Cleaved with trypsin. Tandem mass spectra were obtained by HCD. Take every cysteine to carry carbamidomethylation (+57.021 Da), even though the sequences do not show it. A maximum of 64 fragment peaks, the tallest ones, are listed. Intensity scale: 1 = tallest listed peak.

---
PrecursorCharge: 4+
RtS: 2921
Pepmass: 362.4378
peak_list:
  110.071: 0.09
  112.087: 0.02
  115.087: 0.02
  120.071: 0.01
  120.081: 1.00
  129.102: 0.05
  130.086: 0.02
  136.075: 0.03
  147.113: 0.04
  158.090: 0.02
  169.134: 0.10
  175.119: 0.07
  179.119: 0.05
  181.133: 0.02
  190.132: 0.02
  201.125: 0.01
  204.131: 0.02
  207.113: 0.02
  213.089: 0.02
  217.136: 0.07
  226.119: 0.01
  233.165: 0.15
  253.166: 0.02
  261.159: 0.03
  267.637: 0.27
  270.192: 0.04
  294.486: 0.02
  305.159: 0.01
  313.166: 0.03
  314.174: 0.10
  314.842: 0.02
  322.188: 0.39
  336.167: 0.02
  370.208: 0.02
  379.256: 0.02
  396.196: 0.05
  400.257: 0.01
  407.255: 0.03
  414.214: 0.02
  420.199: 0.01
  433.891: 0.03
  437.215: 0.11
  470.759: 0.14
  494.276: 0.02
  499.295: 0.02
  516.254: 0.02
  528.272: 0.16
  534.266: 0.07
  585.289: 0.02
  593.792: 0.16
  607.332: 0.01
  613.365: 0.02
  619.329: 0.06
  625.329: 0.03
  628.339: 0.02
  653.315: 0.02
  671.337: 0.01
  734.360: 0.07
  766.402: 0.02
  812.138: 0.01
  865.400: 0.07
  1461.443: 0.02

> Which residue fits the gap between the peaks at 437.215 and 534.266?
Peak-to-peak difference 97.051; matches proline (P), residue mass 97.053.

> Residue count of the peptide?
The peptide has 11 residues.

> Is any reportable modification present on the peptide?
The answer is no.

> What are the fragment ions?
175.119 -> y1, 322.188 -> y2, 437.215 -> y3, 534.266 -> y4, 267.637 -> y4++, 336.167 -> y5++, 414.214 -> y6++, 470.759 -> y7++, 314.174 -> y7+++, 528.272 -> y8++, 593.792 -> y9++, 396.196 -> y9+++, 433.891 -> y10+++, 261.159 -> b2, 305.159 -> b7+++, 158.090 -> y1-NH3, 516.254 -> y4-H2O, 653.315 -> y5-H2O, 233.165 -> a2, 213.089 -> int. PD, 270.192 -> int. LR, 110.071 -> immonium H, 112.087 -> immonium R-NH3, 120.081 -> immonium F

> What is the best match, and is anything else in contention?
FLMDLRHPDFR - 99%

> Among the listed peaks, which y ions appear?
y1, y2, y3, y4, y5, y6, y7, y8, y9 and y10.

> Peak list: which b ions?
b2 and b7.

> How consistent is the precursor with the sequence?
The error is -1.2 ppm, given a calculated m/z of 362.4382.

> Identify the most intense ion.
Peak m/z 120.081 -> immonium F: the immonium ion of phenylalanine.